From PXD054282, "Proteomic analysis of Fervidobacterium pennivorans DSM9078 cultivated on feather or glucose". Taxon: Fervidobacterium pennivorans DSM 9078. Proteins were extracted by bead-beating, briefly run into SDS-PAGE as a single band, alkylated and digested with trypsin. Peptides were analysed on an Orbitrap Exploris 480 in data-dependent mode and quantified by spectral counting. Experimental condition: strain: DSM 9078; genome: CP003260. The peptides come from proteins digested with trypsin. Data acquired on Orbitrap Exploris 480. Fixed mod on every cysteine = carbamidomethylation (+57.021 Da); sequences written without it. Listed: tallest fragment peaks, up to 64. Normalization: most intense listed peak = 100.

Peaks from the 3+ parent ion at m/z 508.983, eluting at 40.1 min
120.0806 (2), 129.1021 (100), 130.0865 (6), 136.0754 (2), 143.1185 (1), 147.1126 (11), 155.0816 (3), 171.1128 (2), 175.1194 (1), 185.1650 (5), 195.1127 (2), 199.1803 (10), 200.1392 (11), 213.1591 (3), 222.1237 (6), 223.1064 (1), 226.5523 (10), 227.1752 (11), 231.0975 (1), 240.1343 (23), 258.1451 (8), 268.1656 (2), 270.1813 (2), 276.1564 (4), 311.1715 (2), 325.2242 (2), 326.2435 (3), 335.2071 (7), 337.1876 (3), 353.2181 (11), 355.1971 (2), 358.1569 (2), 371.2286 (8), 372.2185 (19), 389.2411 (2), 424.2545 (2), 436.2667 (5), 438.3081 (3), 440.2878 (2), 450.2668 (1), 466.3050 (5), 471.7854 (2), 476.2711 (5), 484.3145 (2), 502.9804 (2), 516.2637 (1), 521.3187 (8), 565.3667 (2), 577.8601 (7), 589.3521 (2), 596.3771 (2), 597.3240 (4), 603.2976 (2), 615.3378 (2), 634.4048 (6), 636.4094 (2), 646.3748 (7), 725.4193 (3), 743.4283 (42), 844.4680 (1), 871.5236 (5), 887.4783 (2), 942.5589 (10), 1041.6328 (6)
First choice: EKLIVAKPGISLEK
Estimated confidence: very high
Modifications: none
Chemical formula: C70H125N17O20
Calculated monoisotopic mass: 1523.9287 Da
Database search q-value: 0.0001
Protein: Inosine-5'-monophosphate dehydrogenase (guaB, H9UAF1)
Taxon: Fervidobacterium pennivorans
Labelled peaks: y1-H2O = 129.1021; y1-NH3 = 130.0865; internal VA-CO = 143.1185; y1 = 147.1126; internal PG = 155.0816; internal VA = 171.1128; internal IV-CO = 185.1650; internal LI-CO = 199.1803; internal AK = 200.1392; internal IV = 213.1591; internal LI = 227.1752; b2-H2O = 240.1343; b2 = 258.1451; internal PGI = 268.1656; y2 = 276.1564; internal LIV = 326.2435; b3-H2O = 353.2181; internal PGIS = 355.1971; b3 = 371.2286; y7 2+ = 372.2185; y3 = 389.2411; y8 2+ = 436.2667; b8 2+ = 440.2878; b4-H2O = 466.3050; y9 2+ = 471.7854; y4 = 476.2711; b4 = 484.3145; p-H2O 3+ = 502.9804; y10 2+ = 521.3187; b5-H2O = 565.3667; y11 2+ = 577.8601; y5 = 589.3521; internal PGISLE = 597.3240; y12 2+ = 634.4048; b6-H2O = 636.4094; y6 = 646.3748; y7-H2O = 725.4193; y7 = 743.4283; y8 = 871.5236; y9 = 942.5589; y10 = 1041.6328